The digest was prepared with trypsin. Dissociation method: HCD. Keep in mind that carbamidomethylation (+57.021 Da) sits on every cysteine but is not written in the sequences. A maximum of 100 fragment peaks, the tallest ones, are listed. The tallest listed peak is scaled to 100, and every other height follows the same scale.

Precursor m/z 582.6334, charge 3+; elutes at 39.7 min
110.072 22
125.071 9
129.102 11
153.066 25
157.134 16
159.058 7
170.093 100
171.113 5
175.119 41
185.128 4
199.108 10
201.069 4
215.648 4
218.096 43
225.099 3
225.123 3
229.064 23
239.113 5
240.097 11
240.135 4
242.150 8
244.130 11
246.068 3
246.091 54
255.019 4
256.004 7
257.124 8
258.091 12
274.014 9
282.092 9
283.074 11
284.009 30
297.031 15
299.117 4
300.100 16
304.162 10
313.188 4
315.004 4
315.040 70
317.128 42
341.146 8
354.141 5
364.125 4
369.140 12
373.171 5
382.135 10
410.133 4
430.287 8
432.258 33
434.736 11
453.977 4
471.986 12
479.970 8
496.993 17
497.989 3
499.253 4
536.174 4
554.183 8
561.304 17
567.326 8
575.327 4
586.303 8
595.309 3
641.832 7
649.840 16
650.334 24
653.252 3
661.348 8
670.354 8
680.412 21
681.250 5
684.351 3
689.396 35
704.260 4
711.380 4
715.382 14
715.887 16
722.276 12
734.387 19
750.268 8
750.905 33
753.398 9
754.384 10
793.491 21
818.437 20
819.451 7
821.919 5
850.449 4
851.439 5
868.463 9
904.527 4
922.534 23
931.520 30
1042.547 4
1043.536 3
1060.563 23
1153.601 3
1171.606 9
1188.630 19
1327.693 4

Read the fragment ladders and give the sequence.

Precursor at m/z 582.6334 and 3+, hence neutral mass 1744.878 Da.

Beginning at water plus a proton (19.018), read the y ions from the C-terminus:
y1 175.119: +156.101 = R
y2 304.162: +129.043 = possibly E
y3 432.258: +128.096 = K
y4 561.304: +129.046 = E
y5 689.396: +128.092 = K
y6 818.437: +129.041 = E
y7 931.520: +113.083 = L/I
y8 1060.563: +129.043 = E
y9 1188.630: +128.067 = Q
End of the y ladder to MH+: 557.26 = a gap, not read here

Reading the b ions from the N-terminus, with a proton (1.007) as the start:
b2 246.091: +245.084 = possibly M + N (order not shown)
b3 317.128: +71.037 = A

Given the precursor mass, the b ion at 317.128 and the y ion at 1188.630 break bonds that are 241.13 apart: possibly L/I + Q (order not shown)

Result: <245.084>A<241.13>QELEKEK<129.043>R, incomplete where a mass is shown. Leu and Ile weigh the same, so both are written L.

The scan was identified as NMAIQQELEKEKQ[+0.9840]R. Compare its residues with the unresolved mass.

245.084 = NM (calculated 245.083)
241.13 = IQ (calculated 241.143)
129.043 = Q[+0.9840] (calculated 129.043)
Peptide mass: 1744.878 Da (calculated).

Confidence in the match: almost certain
Peaks accounted for: [(175.12, "y1"), (218.10, "a2"), (229.06, "b2-NH3"), (246.09, "b2"), (299.12, "b3-H2O"), (300.10, "b3-NH3"), (304.16, "y2"), (313.19, "internal AIQ"), (317.13, "b3"), (432.26, "y3"), (499.25, "internal IQQE"), (561.30, "y4"), (586.30, "y9-NH3²⁺"), (649.84, "y10-H2O²⁺"), (650.33, "y10-NH3²⁺"), (689.40, "y5"), (715.38, "y11²⁺"), (715.89, "y11²⁺ 13C"), (750.91, "y12²⁺"), (818.44, "y6"), (931.52, "y7"), (1042.55, "y8-H2O"), (1043.54, "y8-NH3"), (1060.56, "y8"), (1171.61, "y9-NH3"), (1188.63, "y9")]